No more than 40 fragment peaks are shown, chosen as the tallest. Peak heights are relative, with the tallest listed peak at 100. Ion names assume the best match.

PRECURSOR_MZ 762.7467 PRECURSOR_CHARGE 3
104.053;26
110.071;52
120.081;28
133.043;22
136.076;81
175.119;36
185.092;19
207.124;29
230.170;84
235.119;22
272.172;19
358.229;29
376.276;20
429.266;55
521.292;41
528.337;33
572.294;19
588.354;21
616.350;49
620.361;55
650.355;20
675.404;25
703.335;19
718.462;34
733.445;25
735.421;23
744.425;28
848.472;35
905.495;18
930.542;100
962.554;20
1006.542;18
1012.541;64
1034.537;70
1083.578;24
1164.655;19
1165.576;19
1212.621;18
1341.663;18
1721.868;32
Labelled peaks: 175.119 (y1) | 718.462 (y6) | 930.542 (y8) | 1164.655 (y10) | 358.229 (b1) | 528.337 (b3) | 675.404 (b4) | 962.554 (b7) | 588.354 (y5-NH3) | 744.425 (b5-H2O) | 110.071 (imm. H) | 120.081 (imm. F) | 133.043 (imm. C(cam)) | 230.170 (whole tag)
Sequences that fit: {"(+229.16)-QGIFSVTC(+57.02)PHPDIFLVAR": "very likely, 90%"}
PTMs: a TMT 6/10/11-plex tag on the N-terminus and carbamidomethylation on C8; Formula: C102[13C]4H165N26[15N]O27S; Bond coverage: 8 of 17; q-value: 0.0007; Taxon: Homo sapiens; Order not shown by the fragments: G2-I3, S5-T7, P9-H10, P11-D12, I13-A17

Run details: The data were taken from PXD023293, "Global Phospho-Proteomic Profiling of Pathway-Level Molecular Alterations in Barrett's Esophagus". Organism of origin: Homo sapiens. Digestion: trypsin. Recorded on Q Exactive HF-X. These are deconvoluted peaks, so an ion of higher charge, the precursor included, can appear at its 1+ m/z.